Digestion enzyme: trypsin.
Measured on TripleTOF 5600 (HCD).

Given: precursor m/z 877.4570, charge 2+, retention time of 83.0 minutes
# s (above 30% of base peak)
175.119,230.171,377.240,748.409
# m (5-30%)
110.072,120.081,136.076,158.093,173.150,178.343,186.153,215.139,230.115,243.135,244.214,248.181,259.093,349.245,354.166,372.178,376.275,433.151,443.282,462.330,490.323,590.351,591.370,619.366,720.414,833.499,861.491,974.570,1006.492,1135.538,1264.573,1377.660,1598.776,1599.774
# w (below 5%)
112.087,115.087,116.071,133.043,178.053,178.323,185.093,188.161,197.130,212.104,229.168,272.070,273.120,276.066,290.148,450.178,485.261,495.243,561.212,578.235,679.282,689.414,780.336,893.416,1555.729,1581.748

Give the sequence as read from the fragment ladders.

The precursor sits at m/z 877.4570 with charge 2+, so the neutral mass is 1752.899 Da.

y-ion ladder, read starting at the C-terminus, from H2O plus a proton (19.018):
y1 175.119: +156.101 = R
y2 290.148: +115.029 = D
y3 450.178: +160.030 = C(+57.02)
y4 578.235: +128.057 = Q
y5 679.282: +101.047 = T
y6 780.336: +101.054 = T
y7 893.416: +113.080 = L/I
y8 1006.492: +113.076 = L/I
y9 1135.538: +129.046 = E
y10 1264.573: +129.035 = E
y11 1377.660: +113.087 = L/I
End of the y ladder to MH+: 376.25 = F with the terminal +229.16

b series from the N-terminal end, starting value H+ (1.007):
b1 377.240: +376.233 = F with the terminal +229.16
b2 490.323: +113.083 = L/I
b3 619.366: +129.043 = E
b4 748.409: +129.043 = E
b5 861.491: +113.082 = L/I
b6 974.570: +113.079 = L/I

The sequence assigned to this spectrum is [TMT6plex]-FLEELLTTQC[Carbamidomethyl]DR, and its computed mass is 1752.892 Da. Caveat: nothing in these steps tells L from I.

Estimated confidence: confident
Peak assignments:
* 112.087 = R-NH3 immonium
* 120.081 = F immonium
* 133.043 = C(cam) immonium
* 158.093 = y1-NH3
* 175.119 = y1
* 197.130 = int(LT-H2O)
* 212.104 = int(TQ-H2O)
* 215.139 = int(LT)
* 230.115 = int(TQ)
* 230.171 = intact tag
* 243.135 = int(LE)
* 259.093 = int(EE)
* 273.120 = y2-NH3
* 276.066 = int(C[Carbamidomethyl]D)
* 290.148 = y2
* 349.245 = a1
* 354.166 = int(LEE-H2O)
* 372.178 = int(LEE)
* 377.240 = b1
* 433.151 = y3-NH3
* 450.178 = y3
* 462.330 = a2
* 485.261 = int(LEEL)
* 490.323 = b2
* 495.243 = y8-NH3^2+
* 561.212 = y4-NH3
* 578.235 = y4
* 591.370 = a3
* 619.366 = b3
* 679.282 = y5
* 720.414 = a4
* 748.409 = b4
* 780.336 = y6
* 833.499 = a5
* 861.491 = b5
* 893.416 = y7
* 974.570 = b6
* 1006.492 = y8
* 1135.538 = y9
* 1264.573 = y10
* 1377.660 = y11